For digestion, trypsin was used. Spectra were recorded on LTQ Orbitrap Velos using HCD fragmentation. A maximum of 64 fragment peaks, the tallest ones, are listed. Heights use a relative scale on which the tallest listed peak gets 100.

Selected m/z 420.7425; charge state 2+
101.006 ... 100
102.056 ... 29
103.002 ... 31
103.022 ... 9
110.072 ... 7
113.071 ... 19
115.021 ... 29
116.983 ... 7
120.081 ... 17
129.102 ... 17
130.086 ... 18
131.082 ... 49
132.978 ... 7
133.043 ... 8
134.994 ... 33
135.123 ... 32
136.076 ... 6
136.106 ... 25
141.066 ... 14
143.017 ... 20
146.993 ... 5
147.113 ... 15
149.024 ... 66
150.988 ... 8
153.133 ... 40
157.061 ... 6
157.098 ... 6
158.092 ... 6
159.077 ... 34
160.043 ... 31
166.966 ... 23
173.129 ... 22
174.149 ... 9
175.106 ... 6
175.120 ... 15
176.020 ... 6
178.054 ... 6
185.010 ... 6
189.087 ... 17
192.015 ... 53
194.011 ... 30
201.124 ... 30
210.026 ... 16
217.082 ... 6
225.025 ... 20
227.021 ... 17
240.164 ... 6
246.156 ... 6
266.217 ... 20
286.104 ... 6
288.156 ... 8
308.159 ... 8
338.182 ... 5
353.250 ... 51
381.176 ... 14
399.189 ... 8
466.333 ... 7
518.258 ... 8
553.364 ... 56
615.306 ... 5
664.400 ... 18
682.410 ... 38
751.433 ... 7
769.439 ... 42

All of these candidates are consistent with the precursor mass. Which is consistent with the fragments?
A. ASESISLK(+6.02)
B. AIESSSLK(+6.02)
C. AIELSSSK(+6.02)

Pick A, ASESISLK(+6.02). b and y ions that find a matching peak: 8 for A, 4 for B and 3 for C.

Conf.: very high, 99%
Matched peaks: 102.056 E immonium, 131.082 a(2), 135.123 y(1)-H2O, 136.106 y(1)-NH3, 141.066 b(2)-H2O, 153.133 y(1), 159.077 b(2), 266.217 y(2), 288.156 internal-SIS, 353.250 y(3), 466.333 y(4), 553.364 y(5), 664.400 y(6)-H2O, 682.410 y(6), 751.433 y(7)-H2O, 769.439 y(7)